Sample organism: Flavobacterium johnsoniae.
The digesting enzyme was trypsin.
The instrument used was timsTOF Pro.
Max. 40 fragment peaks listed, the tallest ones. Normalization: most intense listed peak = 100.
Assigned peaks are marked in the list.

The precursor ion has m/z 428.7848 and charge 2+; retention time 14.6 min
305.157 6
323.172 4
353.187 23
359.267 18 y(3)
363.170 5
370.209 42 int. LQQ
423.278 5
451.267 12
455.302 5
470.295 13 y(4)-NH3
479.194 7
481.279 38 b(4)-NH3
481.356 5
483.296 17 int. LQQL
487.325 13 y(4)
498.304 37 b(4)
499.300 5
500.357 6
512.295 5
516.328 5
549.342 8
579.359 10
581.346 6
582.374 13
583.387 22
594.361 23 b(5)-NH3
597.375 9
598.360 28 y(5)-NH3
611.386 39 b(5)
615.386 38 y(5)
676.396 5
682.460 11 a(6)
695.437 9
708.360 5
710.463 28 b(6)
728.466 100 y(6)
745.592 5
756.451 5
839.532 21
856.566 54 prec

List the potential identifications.
KLQQLVK (0.99)

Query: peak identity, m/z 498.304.
The m/z 498.304 peak is b(4), meaning the first 4 residues (KLQQ), charge 1+.